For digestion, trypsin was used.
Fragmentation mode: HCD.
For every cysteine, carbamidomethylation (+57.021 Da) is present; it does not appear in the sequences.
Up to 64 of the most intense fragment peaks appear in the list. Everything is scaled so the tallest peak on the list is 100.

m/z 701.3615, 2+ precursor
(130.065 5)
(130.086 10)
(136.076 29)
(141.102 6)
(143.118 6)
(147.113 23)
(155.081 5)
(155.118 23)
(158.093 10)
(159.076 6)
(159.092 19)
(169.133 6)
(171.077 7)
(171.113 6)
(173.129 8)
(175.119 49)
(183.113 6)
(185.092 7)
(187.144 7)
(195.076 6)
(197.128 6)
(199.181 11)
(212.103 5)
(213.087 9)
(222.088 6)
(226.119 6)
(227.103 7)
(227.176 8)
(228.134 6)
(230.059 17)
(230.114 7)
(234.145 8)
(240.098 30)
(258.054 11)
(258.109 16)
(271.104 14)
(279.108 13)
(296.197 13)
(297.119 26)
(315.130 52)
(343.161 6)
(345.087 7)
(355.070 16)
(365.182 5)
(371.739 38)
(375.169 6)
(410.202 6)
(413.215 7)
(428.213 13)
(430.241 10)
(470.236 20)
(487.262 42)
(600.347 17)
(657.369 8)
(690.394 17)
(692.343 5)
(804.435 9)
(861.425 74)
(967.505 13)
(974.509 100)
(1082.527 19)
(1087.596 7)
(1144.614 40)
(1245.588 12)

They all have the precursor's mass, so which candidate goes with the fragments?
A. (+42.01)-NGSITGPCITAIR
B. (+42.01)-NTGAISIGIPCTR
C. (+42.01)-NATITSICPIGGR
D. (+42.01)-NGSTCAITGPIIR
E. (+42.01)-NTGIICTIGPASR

Option E. Matched ions (b and y): 1 for A, 5 for B, 1 for C, 1 for D and 11 for E.

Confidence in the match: 0.99
Matched peaks: 175.119 [y1 +R]; 430.241 [y4 +PAS]; 487.262 [y5 +G]; 600.347 [y6 +I]; 861.425 [y8 +CT]; 974.509 [y9 +I]; 1087.596 [y10 +I]; 1144.614 [y11 +G]; 258.109 [b2 +(+42.01)-NT]; 315.130 [b3 +G]; 428.213 [b4 +I]; 158.093 [y1-NH3]; 413.215 [y4-NH3]; 470.236 [y5-NH3]; 240.098 [b2-H2O]; 297.119 [b3-H2O]; 410.202 [b4-H2O]; 230.114 [a2]; 143.118 [int GI-CO]; 155.081 [int GP]; 159.076 [int TG]; 171.113 [int GI]; 199.181 [int II-CO]; 226.119 [int GPA]; 227.176 [int II]; 375.169 [int ICT]